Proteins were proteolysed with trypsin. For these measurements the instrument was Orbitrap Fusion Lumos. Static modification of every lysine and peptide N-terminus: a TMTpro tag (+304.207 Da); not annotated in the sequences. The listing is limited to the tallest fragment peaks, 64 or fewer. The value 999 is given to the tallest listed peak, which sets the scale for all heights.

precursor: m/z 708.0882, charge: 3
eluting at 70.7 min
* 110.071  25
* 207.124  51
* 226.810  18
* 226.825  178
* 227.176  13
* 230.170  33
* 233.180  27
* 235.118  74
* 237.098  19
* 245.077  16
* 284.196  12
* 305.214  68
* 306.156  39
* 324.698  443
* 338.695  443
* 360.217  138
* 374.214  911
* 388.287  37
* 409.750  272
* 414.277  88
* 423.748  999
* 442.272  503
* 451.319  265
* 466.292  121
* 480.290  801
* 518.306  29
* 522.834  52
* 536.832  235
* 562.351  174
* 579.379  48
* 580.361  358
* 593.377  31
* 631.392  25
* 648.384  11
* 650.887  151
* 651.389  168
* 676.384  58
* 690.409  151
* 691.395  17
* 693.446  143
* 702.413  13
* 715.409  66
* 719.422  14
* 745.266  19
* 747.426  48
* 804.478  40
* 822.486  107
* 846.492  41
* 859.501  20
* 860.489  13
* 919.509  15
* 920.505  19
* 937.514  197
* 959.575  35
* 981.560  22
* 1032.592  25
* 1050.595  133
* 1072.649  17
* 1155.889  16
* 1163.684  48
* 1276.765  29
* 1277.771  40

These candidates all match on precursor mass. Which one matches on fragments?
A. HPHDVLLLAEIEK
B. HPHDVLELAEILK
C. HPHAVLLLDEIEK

Candidate C.

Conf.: 0.99
Peak assignments: immonium H 110.071; int(PH-CO) 207.124; int(LL) 227.176; int(PH) 235.118; int(DE) 245.077; int(AVL) 284.196; cleaved tag 305.214; int(PHA) 306.156; b3(2+) 338.695; b4(2+) 374.214; a1 414.277; b5(2+) 423.748; b1 442.272; y1 451.319; b6(2+) 480.290; int(PHAVL) 518.306; b7(2+) 536.832; y2-H2O 562.351; y2 580.361; b8(2+) 593.377; int(PHAVLL) 631.392; a3 648.384; b9(2+) 650.887; b9(2+) M+1 651.389; b3 676.384; y3 693.446; prec-NH3(3+) 702.413; b10(2+) 715.409; a4 719.422; b4 747.426; y4-H2O 804.478; y4 822.486; b5 846.492; y5-H2O 919.509; y5 937.514; b6 959.575; y6-H2O 1032.592; y6 1050.595; b7 1072.649; y7 1163.684; y8 1276.765; y8 M+1 1277.771